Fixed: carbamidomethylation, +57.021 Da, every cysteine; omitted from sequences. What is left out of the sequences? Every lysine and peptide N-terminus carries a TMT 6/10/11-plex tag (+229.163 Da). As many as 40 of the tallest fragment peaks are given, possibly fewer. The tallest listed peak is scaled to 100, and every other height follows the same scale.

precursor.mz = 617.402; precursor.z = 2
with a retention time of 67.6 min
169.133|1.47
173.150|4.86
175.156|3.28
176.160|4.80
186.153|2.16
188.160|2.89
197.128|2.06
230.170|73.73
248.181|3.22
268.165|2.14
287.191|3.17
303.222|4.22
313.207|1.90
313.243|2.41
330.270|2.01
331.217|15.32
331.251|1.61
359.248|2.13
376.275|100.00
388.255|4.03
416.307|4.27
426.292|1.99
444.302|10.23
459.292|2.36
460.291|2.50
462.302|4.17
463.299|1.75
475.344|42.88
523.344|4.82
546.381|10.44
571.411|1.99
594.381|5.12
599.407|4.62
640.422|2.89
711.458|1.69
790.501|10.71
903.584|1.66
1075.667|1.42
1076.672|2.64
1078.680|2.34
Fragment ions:
y1: 376.275
tag ion: 230.170
b1: 331.217
y5: 790.501
b2: 444.302
y3: 594.381
y2: 523.344
a2: 416.307
a1: 303.222
b4: 640.422
internal PVA: 268.165
y1-NH3: 359.248
internal PV: 197.128
b2-H2O: 426.292
b5: 711.458
y6: 903.584
internal PV-CO: 169.133
Best hit: TLPVAFK
Reliability: 99%
PTMs: only the fixed ones
Calculated mass: 1232.7898 Da
Bond coverage: 5 of 6
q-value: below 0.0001
Measured neutral mass: 1232.789 Da

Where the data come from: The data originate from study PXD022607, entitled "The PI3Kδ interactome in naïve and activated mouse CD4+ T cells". This one is from Mus musculus. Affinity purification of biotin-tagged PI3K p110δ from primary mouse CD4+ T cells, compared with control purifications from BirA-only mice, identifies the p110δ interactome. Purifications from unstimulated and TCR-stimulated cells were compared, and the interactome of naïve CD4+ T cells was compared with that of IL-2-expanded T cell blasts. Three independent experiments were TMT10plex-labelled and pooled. Peptides were generated by digestion with trypsin. Fragmentation by HCD; spectra measured on Q Exactive Plus.